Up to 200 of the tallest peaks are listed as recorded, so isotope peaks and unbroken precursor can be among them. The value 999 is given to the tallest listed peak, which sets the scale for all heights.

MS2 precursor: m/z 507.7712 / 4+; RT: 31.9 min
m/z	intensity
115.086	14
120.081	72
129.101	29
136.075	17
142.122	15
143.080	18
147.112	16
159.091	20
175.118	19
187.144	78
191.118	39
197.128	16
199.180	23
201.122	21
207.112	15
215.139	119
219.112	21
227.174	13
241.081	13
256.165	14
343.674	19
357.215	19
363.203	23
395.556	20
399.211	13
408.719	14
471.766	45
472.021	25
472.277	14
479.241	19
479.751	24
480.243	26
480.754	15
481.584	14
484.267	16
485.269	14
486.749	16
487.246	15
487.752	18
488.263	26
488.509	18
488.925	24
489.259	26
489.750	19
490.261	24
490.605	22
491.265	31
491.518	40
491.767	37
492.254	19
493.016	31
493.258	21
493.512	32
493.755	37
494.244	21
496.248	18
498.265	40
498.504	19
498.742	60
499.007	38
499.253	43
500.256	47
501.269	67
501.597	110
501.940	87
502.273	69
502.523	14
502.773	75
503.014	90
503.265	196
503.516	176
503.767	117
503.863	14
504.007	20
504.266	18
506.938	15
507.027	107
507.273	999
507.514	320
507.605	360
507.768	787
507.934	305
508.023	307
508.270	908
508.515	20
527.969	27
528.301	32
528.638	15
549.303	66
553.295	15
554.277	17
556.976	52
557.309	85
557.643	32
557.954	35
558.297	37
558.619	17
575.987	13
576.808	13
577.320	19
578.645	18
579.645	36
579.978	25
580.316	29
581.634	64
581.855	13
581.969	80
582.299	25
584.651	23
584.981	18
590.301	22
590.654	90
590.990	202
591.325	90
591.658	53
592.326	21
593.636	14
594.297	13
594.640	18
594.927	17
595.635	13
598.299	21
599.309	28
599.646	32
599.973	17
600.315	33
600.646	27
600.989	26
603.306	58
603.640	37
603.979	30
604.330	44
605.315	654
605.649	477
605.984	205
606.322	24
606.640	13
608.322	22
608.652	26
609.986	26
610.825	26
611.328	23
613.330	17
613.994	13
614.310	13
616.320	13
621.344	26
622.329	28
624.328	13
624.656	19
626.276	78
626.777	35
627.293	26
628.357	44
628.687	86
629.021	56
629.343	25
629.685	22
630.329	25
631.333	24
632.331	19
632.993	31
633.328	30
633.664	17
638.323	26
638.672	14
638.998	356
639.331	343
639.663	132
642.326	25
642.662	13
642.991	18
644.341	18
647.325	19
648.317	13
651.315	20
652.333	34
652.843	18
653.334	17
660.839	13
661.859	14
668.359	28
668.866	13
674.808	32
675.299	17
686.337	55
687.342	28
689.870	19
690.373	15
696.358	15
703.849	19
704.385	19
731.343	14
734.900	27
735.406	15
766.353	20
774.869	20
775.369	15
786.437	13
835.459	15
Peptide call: ITAATRVGLGESSVWTSHR (prob. 0.98)
Modified residues: none
Elemental formula: C87H142N28O28
Share of listed intensity explained: 37%
Precursor neutral mass: 2027.056 Da
Matched peaks: 159.091 [imm W] | 175.118 [y1] | 187.144 [a2] | 197.128 [b2-H2O] | 215.139 [b2] | 343.674 [y5^2+] | 357.215 [b4] | 399.211 [y3] | 480.243 [y8^2+] | 500.256 [y4] | 503.265 [precursor-H2O^4+] | 503.516 [precursor-NH3^4+] | 503.767 [precursor-NH3^4+ isotope] | 507.768 [precursor^4+] | 508.023 [precursor^4+ isotope] | 557.954 [y15^3+] | 581.634 [y16^3+] | 581.969 [y16^3+ isotope] | 582.299 [y16^3+ 2nd isotope] | 605.315 [y17^3+] | 605.649 [y17^3+ isotope] | 605.984 [y17^3+ 2nd isotope] | 606.322 [y17^3+ 3rd isotope] | 613.330 [b13-H2O^2+] | 622.329 [b13^2+] | 638.998 [y18^3+] | 639.331 [y18^3+ isotope] | 639.663 [y18^3+ 2nd isotope] | 686.337 [y5] | 687.342 [y5 isotope]

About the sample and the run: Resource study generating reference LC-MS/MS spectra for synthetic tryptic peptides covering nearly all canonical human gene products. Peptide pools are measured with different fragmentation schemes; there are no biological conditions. Frag. method: HCD. The peptides are synthetic standards.